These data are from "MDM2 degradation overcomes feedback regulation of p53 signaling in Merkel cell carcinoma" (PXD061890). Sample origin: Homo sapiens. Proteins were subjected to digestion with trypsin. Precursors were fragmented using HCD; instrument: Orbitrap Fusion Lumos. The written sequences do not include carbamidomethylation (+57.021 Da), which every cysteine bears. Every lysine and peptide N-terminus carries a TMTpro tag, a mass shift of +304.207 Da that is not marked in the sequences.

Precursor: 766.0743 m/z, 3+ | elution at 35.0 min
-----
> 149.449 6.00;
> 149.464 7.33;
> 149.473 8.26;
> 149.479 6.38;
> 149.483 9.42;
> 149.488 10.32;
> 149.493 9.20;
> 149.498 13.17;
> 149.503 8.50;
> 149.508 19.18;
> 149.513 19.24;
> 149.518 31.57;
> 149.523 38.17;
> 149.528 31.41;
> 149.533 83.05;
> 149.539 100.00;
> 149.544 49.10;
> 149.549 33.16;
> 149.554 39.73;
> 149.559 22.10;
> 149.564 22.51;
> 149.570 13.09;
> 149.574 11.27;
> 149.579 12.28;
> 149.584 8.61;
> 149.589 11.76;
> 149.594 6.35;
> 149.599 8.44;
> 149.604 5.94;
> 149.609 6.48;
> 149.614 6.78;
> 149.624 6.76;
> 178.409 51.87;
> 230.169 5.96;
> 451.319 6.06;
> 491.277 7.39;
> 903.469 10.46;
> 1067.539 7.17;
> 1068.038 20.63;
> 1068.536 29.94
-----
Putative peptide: PGSRNSSRCQPEANK
Conf.: long shot
Observed mass: 2295.201 Da
Annotated peaks:
m/z 451.32: y1